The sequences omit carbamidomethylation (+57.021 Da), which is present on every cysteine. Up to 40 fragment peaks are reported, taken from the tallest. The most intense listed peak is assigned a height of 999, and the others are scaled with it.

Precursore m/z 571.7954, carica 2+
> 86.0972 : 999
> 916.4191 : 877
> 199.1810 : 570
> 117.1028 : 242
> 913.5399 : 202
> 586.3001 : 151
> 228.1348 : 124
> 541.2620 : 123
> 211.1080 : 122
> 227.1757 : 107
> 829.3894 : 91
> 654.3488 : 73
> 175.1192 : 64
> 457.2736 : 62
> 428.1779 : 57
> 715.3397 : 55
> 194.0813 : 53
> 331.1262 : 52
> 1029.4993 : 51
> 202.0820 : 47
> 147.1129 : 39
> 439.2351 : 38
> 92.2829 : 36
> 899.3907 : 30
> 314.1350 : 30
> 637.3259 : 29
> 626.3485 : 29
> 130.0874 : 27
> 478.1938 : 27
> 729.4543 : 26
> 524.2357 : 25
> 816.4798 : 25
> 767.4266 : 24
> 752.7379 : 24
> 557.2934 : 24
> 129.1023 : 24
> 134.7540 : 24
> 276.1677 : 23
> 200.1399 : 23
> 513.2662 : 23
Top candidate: LISNEFYTR, 0.99
Modified residues: none
Formula: C52H79N13O16
Error: -0.5 ppm
Order taken from the database: none
Ions assigned:
> 86.0972 : 999 = immonium L/I
> 916.4191 : 877 = y7
> 199.1810 : 570 = a2
> 117.1028 : 242 = ?
> 913.5399 : 202 = ?
> 586.3001 : 151 = y4
> 228.1348 : 124 = ?
> 541.2620 : 123 = ?
> 211.1080 : 122 = ?
> 227.1757 : 107 = b2
> 829.3894 : 91 = y6
> 654.3488 : 73 = ?
> 175.1192 : 64 = y1
> 457.2736 : 62 = ?
> 428.1779 : 57 = ?
> 715.3397 : 55 = y5
> 194.0813 : 53 = ?
> 331.1262 : 52 = internal-SNE
> 1029.4993 : 51 = y8
> 202.0820 : 47 = internal-SN
> 147.1129 : 39 = ?
> 439.2351 : 38 = y3
> 92.2829 : 36 = ?
> 899.3907 : 30 = y7-NH3
> 314.1350 : 30 = ?
> 637.3259 : 29 = ?
> 626.3485 : 29 = ?
> 130.0874 : 27 = ?
> 478.1938 : 27 = internal-SNEF
> 729.4543 : 26 = ?
> 524.2357 : 25 = ?
> 816.4798 : 25 = ?
> 767.4266 : 24 = ?
> 752.7379 : 24 = ?
> 557.2934 : 24 = b5
> 129.1023 : 24 = ?
> 134.7540 : 24 = ?
> 276.1677 : 23 = y2
> 200.1399 : 23 = ?
> 513.2662 : 23 = ?
Apparently also in the isolation window: VQPSENLIIK/2 at m/z 570.83, with y1 147.11, b2 228.13, b5 541.26, y6 729.45, y7 816.48, y8 913.54

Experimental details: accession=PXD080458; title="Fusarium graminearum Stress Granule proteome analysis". The sample is from Fusarium graminearum. Experimental condition: extract: stress granule-enriched fraction. The proteins had been digested by trypsin. Acquisition was done on Q Exactive.